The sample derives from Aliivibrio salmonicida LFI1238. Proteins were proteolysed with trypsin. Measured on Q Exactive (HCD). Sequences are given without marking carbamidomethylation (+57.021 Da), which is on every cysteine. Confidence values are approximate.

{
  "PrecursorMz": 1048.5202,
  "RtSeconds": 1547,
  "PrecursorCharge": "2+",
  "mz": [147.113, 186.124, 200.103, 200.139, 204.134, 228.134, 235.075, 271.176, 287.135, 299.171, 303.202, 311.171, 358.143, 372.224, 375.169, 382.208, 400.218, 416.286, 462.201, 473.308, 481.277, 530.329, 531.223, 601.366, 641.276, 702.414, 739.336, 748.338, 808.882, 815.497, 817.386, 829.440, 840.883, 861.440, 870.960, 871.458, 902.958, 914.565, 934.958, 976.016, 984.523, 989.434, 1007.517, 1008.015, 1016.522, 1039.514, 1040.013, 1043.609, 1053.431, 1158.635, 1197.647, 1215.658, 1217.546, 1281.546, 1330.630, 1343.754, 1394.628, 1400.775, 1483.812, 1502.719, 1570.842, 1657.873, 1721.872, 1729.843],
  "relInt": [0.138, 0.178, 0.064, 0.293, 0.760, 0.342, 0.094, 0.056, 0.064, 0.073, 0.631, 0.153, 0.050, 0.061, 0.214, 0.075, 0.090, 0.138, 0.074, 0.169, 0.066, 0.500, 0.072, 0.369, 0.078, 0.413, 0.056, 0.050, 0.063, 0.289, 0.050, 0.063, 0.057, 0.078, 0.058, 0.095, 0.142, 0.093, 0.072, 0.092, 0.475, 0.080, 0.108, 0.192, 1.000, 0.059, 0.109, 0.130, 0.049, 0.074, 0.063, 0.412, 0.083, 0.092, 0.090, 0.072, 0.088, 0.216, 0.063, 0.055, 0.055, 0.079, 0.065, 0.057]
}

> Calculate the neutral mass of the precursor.
By the relation M = (m/z − 1.00728) × 2, M is 2095.026 Da.

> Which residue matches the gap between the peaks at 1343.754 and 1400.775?
Between the peaks lies a gap of 57.021, matching glycine (G), for which the residue mass is 57.021.

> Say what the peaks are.
147.113 → y1
204.134 → y2
303.202 → y3
416.286 → y4
473.308 → y5
530.329 → y6
601.366 → y7
702.414 → y8
815.497 → y9
914.565 → y10
1043.609 → y11
1158.635 → y12
1215.658 → y13
1343.754 → y14
1400.775 → y15
1721.872 → y18
861.440 → y18²⁺
934.958 → y19²⁺
228.134 → b2
375.169 → b3
462.201 → b4
1053.431 → b10
1281.546 → b12
641.276 → b12²⁺
1394.628 → b13
748.338 → b14²⁺
840.883 → b17²⁺
186.124 → y2-H2O
1197.647 → y13-H2O
1483.812 → y16-CH4SO
1570.842 → y17-CH4SO
1657.873 → y18-CH4SO
829.440 → y18-CH4SO²⁺
902.958 → y19-CH4SO²⁺
311.171 → b3-CH4SO
358.143 → b3-NH3
531.223 → b5-H2O
817.386 → b8-CH4SO
989.434 → b10-CH4SO
1217.546 → b12-CH4SO
1330.630 → b13-CH4SO
739.336 → b14-H2O²⁺
1502.719 → b15-CH4SO
1729.843 → b18-CH4SO
200.139 → a2
1016.522 → precursor-CH4SO²⁺
1039.514 → precursor-H2O²⁺
1040.013 → precursor-NH3²⁺
235.075 → internal-M[+15.9949]S
287.135 → internal-TAGG
299.171 → internal-AGGL

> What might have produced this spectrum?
{"NLM[+15.9949]SSM[+15.9949]GKGDEVLTAGGLVGK": "near certain, 99%"}

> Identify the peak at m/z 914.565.
The ion y10 gives the peak at m/z 914.565; it corresponds to the last 10 residues (VLTAGGLVGK), charge 1+.

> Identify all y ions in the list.
y1, y2, y3, y4, y5, y6, y7, y8, y9, y10, y11, y12, y13, y14, y15, y18 and y19.